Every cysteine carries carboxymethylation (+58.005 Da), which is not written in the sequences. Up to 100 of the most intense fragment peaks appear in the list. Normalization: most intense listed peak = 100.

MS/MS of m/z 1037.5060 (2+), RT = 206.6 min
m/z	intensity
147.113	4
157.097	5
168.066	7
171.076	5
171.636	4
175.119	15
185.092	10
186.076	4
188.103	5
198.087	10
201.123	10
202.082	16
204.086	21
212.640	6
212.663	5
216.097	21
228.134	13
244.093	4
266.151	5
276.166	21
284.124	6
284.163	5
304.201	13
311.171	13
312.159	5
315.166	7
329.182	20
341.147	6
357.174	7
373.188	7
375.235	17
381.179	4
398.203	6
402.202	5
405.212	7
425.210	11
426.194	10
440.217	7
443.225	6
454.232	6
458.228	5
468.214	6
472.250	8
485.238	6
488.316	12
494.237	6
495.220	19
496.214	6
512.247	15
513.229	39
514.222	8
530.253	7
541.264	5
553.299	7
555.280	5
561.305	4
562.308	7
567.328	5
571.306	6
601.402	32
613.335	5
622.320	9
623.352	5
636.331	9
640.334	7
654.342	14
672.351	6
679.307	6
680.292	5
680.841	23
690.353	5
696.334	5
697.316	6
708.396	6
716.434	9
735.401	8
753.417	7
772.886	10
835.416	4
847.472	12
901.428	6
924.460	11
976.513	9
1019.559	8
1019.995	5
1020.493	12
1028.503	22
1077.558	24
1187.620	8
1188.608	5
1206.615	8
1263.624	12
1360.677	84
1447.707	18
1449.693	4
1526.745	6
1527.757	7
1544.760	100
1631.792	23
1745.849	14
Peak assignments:
mz,ion
175.119,y1 +R
276.166,y2 +T
375.235,y3 +V
488.316,y4 +L
601.402,y5 +L
716.434,y6 +D
847.472,y7 +M
976.513,y8 +E
1077.558,y9 +T
1263.624,y11 +GE
1360.677,y12 +P
680.841,y12²⁺
1447.707,y13 +S
1544.760,y14 +P
772.886,y14²⁺
1631.792,y15 +S
1745.849,y16 +N
216.097,b2 +QS
329.182,b3 +L
443.225,b4 +N
530.253,b5 +S
1526.745,y14-H2O
198.087,b2-H2O
311.171,b3-H2O
312.159,b3-NH3
425.210,b4-H2O
426.194,b4-NH3
512.247,b5-H2O
513.229,b5-NH3
696.334,b7-H2O
697.316,b7-NH3
188.103,a2
1028.503,parent-H2O²⁺
157.097,internal-SP-CO
185.092,internal-SP
201.123,internal-SL
202.082,internal-NS
228.134,internal-LN
284.124,internal-PGE
315.166,internal-SLN
1527.757,y14-H2O M+1
Candidate peptides: {"QSLNSPSPGETEMDLLVTR": "99%"}
Modified residues: none
Calculated mass: 2073.0048 Da
Matched intensity: 64%
Cleavages seen: 16 of 18
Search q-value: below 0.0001
Precursor neutral mass: 2072.997 Da
Residues whose order the peaks leave open: Q1-S2, G9-E10

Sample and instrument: The study's record names Callithrix jacchus and Mus musculus. Sample conditions: health: normal; time: adult; extract: postsynaptic density fraction. Digestion: trypsin. The fragmentation method was HCD, and the measurements were made on Q Exactive HF-X.